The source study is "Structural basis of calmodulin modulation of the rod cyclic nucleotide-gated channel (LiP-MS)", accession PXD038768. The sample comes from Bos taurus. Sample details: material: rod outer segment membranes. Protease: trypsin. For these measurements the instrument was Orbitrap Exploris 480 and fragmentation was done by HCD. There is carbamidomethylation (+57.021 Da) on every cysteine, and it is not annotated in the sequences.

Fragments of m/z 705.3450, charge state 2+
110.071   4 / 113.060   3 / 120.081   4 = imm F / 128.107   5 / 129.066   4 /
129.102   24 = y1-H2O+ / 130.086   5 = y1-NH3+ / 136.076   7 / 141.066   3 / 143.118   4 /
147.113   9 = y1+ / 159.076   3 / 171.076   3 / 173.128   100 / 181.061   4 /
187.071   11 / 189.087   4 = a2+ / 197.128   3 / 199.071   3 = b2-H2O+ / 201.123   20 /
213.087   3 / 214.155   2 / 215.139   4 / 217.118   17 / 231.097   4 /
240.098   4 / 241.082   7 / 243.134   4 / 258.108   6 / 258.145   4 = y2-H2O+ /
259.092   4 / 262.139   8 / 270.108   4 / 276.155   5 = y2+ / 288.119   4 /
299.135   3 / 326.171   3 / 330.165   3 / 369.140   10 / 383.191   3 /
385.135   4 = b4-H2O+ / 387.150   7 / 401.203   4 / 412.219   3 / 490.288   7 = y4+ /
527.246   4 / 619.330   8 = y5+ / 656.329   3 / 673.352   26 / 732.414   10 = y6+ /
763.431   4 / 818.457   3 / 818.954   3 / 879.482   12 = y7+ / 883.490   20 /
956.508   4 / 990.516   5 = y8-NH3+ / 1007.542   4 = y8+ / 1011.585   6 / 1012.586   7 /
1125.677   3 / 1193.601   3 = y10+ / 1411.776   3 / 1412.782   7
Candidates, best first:
1) ESGEQFLETIEK | firm
Formula: C61H96N14O24 | Theoretical neutral mass: 1408.6722 Da | Cleavages seen: 8 of 11 | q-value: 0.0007 | Protein match: Phosducin (PDC, P19632) | Neutral mass: 1408.675 Da | Stretches of unproven order: E1-S2, G3-E4, T9-I10